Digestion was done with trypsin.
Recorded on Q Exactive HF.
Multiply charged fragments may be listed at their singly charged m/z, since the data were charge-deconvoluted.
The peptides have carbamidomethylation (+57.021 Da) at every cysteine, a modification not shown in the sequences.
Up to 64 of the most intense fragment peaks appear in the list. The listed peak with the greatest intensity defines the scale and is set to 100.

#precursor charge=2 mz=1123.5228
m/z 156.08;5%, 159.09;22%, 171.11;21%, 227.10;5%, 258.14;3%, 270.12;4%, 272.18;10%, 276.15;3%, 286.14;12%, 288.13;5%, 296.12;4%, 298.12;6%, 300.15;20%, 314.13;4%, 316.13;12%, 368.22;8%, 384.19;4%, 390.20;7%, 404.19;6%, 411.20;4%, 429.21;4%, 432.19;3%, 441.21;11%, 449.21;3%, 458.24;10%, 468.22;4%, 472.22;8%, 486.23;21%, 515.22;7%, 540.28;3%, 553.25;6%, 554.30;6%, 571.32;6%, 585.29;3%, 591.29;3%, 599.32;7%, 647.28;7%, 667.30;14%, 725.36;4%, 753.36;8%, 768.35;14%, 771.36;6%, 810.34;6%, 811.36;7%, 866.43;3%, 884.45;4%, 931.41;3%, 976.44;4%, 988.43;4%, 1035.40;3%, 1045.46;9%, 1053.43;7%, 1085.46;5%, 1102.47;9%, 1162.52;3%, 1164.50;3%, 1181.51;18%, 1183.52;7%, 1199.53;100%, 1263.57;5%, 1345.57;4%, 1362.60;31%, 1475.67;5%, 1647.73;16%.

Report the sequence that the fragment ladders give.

The precursor has m/z 1123.5228 and charge 2+, which gives a neutral mass of 2245.031 Da.

Take water plus a proton (19.018) as the start and read the y series from the C-terminus:
y2 276.15: +257.13 = a gap that may be A + W, or E + K, or R + T (this step gives no order)
y3 390.20: +114.05 = N
y4 553.25: +163.05 = Y
y5 667.30: +114.05 = N
y6 768.35: +101.05 = T
y7 931.41: +163.06 = Y
y8 988.43: +57.02 = G
y9 1045.46: +57.03 = G
y10 1102.47: +57.01 = G
y11 1199.53: +97.06 = P
y12 1362.60: +163.07 = Y
y13 1475.67: +113.07 = L/I
y15 1647.73: +172.06 = a gap that may be D + G (this step gives no order)
Last y -> MH+ (whole peptide): 598.31 = residues left unassigned

b ions read from the N-terminal end; the starting point is a proton (1.007):
b2 171.11: +170.10 = a gap that may be A + V, or G + L/I (this step gives no order)
b3 300.15: +129.04 = E
b4 486.23: +186.08 = W
b5 599.32: +113.09 = L/I
b7 771.36: +172.04 = a gap that may be D + G (this step gives no order)
b8 884.45: +113.09 = L/I

Partial sequence: [170.10 Da]EWL[172.04 Da]LYPGGGYTNYN[257.13 Da]. L stands for leucine or isoleucine, which have the same mass.

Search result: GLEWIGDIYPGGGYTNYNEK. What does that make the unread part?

170.10: GL, 170.106 by calculation
172.04: GD, 172.048 by calculation
257.13: EK, 257.138 by calculation
The whole peptide comes to 2245.033 Da, against 2245.031 measured.

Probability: 99%
Peak labels: imm W = 159.09; b2 = 171.11; y2-H2O = 258.14; y2 = 276.15; internal IGD = 286.14; internal EW-CO = 288.13; internal EW-H2O = 298.12; b3 = 300.15; internal EW = 316.13; y3 = 390.20; internal LEW-H2O = 411.20; internal LEW = 429.21; internal PGGGY = 432.19; a4 = 458.24; b4-H2O = 468.22; internal WIGD = 472.22; b4 = 486.23; y4 = 553.25; a5 = 571.32; b5 = 599.32; y5 = 667.30; b7-H2O = 753.36; y6 = 768.35; b7 = 771.36; b8-H2O = 866.43; b8 = 884.45; y7 = 931.41; y8 = 988.43; y9 = 1045.46; y10-NH3 = 1085.46; y10 = 1102.47; y11-H2O = 1181.51; y11 = 1199.53; y12-NH3 = 1345.57; y12 = 1362.60; y13 = 1475.67; y15 = 1647.73